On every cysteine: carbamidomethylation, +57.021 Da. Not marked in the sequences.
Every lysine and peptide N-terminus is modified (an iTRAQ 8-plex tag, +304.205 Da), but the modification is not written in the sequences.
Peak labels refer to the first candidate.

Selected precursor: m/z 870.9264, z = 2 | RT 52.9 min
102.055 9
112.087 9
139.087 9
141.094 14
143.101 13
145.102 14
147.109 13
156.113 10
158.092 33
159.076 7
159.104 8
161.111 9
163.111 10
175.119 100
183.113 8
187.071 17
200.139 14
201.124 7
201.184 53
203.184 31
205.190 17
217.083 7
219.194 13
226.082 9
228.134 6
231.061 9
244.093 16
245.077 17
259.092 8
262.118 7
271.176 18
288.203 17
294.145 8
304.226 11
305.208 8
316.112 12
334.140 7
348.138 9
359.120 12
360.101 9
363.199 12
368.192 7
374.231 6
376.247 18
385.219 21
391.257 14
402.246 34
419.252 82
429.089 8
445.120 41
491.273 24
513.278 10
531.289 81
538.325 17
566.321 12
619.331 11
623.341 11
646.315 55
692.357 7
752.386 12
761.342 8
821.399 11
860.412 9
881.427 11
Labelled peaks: y1 at 175.119, y2 at 288.203, y3 at 402.246, y4 at 531.289, y5 at 646.315, y6 at 761.342, y7 at 860.412, b1 at 419.252, b2 at 566.321, b3 at 623.341, b4 at 752.386, b5 at 881.427, y1-NH3 at 158.092, y2-NH3 at 271.176, y3-NH3 at 385.219, y4-H2O at 513.278, a1 at 391.257, a2 at 538.325, int(GE-CO) at 159.076, int(GE) at 187.071, int(NL-CO) at 200.139, int(DE-CO) at 217.083, int(EN-H2O) at 226.082, int(NL) at 228.134, int(DD) at 231.061, int(EN) at 244.093, int(DE) at 245.077, int(EE) at 259.092, int(GEE) at 316.112, int(FGE) at 334.140, int(DEN) at 359.120, int(DDE) at 360.101, imm. E at 102.055, imm. R-NH3 at 112.087, whole tag at 305.208
Match: NFGEEVDDENLR [strong]
PTMs: only the fixed ones | Formula: C66[13C]7H113N20[15N]O28 | Theoretical neutral mass: 1739.8269 Da | Explained intensity: 64% | Cleavages seen: 11 of 11 | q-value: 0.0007 | Precursor neutral mass: 1739.838 Da | Order not shown by the fragments: none

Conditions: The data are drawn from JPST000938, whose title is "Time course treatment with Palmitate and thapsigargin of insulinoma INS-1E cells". This sample is of Rattus rattus origin. Recorded for this sample: material: INS-1E insulinoma cells; strain: INS-1E. Peptides were generated by digestion with trypsin. How were the spectra acquired? On LTQ Orbitrap Velos, using HCD.